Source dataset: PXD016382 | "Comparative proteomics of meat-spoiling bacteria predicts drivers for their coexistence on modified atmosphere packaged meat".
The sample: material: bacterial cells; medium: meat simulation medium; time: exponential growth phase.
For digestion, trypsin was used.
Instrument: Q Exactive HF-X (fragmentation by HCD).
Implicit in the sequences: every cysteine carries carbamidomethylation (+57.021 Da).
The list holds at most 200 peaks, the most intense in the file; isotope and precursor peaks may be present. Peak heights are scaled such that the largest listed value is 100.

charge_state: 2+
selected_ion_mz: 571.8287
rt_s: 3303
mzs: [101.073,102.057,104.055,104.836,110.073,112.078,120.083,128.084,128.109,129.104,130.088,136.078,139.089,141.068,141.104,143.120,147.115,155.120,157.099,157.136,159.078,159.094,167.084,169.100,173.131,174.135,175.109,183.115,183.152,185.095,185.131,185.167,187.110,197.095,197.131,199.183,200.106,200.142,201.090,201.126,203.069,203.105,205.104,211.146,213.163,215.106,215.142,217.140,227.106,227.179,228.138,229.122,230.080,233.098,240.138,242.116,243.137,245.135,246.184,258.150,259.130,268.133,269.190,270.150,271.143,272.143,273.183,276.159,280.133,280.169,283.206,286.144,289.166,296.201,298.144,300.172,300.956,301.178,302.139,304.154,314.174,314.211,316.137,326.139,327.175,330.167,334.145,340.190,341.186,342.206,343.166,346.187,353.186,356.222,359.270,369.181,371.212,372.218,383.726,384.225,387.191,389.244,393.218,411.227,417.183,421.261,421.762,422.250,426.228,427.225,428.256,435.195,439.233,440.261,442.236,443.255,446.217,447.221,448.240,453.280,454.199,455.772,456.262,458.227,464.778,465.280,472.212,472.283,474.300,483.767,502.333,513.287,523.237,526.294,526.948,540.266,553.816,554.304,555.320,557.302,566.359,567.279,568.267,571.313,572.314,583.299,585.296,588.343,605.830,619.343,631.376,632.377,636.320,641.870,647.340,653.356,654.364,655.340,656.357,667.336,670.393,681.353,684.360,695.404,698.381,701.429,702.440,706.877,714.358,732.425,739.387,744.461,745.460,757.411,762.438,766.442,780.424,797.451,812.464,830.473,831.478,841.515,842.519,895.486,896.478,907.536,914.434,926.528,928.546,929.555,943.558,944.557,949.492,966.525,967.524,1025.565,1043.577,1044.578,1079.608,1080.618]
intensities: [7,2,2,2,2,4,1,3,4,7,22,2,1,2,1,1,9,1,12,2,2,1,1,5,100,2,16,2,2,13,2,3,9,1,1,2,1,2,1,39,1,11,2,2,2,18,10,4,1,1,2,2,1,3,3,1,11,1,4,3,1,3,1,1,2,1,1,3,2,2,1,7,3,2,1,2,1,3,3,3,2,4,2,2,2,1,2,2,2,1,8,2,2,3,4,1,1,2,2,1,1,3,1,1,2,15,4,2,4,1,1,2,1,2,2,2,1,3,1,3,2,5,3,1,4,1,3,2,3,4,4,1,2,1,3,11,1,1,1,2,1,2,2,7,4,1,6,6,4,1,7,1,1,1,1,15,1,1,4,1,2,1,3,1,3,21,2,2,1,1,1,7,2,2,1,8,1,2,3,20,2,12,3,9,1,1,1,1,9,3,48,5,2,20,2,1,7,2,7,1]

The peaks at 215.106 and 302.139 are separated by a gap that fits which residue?
With a residue mass of 87.032, serine (S) matches the gap of 87.033.

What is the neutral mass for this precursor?
It is 1141.643 Da, since (m/z − 1.00728) × 2 gives that value.

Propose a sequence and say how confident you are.
#1 VDSPLELIEK: 99%

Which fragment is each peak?
y1 at 147.115 | y2 at 276.159 | y3 at 389.244 | y4 at 502.333 | y5 at 631.376 | y6 at 744.461 | y7 at 841.515 | y7++ at 421.261 | y8 at 928.546 | y8++ at 464.778 | y9 at 1043.577 | b2 at 215.106 | b3 at 302.139 | y1-H2O at 129.104 | y1-NH3 at 130.088 | y2-H2O at 258.150 | y2-NH3 at 259.130 | y3-NH3 at 372.218 | y8-H2O++ at 455.772 | y8-NH3++ at 456.262 | y9-H2O at 1025.565 | y9-H2O++ at 513.287 | b2-H2O at 197.095 | a2 at 187.110 | internal PLE at 340.190 | internal LEL at 356.222 | internal SPLE at 427.225 | internal PLEL at 453.280 | internal PLELI at 566.359 | internal PLELIE at 695.404 | E immonium at 102.057 | y7++ 13C at 421.762 | y8++ 13C at 465.280 | y5 13C at 632.377 | y6 13C at 745.460 | y7 13C at 842.519 | y8 13C at 929.555 | y9 13C at 1044.578
Likely also present: TTTTTMIAEILNHNR (3+, m/z 572.64): b2 at 203.105 | y2 at 289.166 | b3 at 304.154 | y3 at 426.228 | y5 at 653.356 | y6 at 766.442 | y7 at 895.486 | y8 at 966.525 | y9 at 1079.608